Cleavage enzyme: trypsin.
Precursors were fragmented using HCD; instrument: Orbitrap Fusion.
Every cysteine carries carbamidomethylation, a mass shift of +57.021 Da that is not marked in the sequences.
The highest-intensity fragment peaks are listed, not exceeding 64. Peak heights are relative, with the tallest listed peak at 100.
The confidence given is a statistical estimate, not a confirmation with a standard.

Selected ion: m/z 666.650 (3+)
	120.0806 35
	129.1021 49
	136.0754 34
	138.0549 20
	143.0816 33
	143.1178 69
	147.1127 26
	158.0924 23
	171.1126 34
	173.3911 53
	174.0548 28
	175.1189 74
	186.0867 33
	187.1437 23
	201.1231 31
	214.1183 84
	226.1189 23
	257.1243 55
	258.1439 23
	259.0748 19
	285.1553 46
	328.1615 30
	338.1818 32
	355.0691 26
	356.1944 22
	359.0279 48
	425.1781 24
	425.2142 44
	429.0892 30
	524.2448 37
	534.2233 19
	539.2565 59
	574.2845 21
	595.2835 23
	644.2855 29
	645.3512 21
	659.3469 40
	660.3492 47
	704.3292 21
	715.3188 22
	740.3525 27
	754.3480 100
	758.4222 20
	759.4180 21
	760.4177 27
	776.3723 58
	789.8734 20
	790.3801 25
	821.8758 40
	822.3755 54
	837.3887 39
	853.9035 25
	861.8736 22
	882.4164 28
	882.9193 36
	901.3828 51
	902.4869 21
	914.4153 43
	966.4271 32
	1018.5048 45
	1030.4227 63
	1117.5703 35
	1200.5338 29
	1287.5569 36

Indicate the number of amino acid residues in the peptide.
A total of 20 residues.

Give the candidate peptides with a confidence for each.
#1 AANAGGVAVSGLEM[+15.9949]SQNSYR (99%)

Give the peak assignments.
immonium Y: 136.0754
b2: 143.0816
y1-NH3: 158.0924
y1: 175.1189
int(AGG): 186.0867
int(GGV): 214.1183
b3: 257.1243
int(AVS): 258.1439
int(AGGV): 285.1553
b4: 328.1615
y2: 338.1818
b6-NH3: 425.1781
y3: 425.2142
b7-NH3: 524.2448
y4: 539.2565
b8-NH3: 595.2835
y11++: 644.2855
y6: 754.3480
y7-CH4SO: 837.3887
y7: 901.3828
y8-CH4SO: 966.4271
y8: 1030.4227
y10: 1200.5338
y11: 1287.5569

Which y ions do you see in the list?
y1, y2, y3, y4, y6, y7, y8, y10 and y11.